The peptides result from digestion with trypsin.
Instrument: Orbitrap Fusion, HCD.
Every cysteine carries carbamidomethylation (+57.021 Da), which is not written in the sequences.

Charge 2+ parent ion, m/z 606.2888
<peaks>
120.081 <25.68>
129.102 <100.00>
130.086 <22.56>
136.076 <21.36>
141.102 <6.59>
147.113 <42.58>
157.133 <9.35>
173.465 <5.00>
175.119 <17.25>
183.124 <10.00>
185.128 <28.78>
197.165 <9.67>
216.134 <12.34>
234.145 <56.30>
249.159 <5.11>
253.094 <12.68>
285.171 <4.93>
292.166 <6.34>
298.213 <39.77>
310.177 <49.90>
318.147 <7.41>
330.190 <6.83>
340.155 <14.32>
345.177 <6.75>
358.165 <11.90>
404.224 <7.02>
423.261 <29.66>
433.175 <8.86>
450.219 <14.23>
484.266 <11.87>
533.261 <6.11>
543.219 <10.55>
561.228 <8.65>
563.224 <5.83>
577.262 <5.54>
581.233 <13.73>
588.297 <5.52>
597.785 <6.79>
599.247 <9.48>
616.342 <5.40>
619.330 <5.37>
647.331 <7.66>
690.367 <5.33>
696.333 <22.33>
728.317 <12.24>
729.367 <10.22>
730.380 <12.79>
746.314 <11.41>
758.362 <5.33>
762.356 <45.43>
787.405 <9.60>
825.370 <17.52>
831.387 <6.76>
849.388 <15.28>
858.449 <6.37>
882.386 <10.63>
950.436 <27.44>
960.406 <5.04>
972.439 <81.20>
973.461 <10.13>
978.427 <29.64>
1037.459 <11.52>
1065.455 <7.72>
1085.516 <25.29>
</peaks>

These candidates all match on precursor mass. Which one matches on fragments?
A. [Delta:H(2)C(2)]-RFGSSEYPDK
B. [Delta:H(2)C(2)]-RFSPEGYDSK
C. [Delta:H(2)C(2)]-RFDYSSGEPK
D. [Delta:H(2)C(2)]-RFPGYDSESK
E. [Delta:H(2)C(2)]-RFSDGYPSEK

D
Count the b and y ions that match: 7 for A, 7 for B, 5 for C, 13 for D and 6 for E.

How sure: 0.85
Peak assignments: 120.081 is F immonium | 129.102 is y1-H2O | 130.086 is y1-NH3 | 136.076 is Y immonium | 147.113 is y1 | 183.124 is b1 | 216.134 is y2-H2O | 234.145 is y2 | 318.147 is internal PGY | 330.190 is b2 | 345.177 is y3-H2O | 433.175 is y8-NH3++ | 450.219 is y4 | 484.266 is b4 | 597.785 is parent-NH3++ | 619.330 is a5 | 647.331 is b5 | 728.317 is y6 | 762.356 is b6 | 831.387 is b7-H2O | 849.388 is b7 | 882.386 is y8 | 950.436 is a8 | 960.406 is b8-H2O | 978.427 is b8 | 1065.455 is b9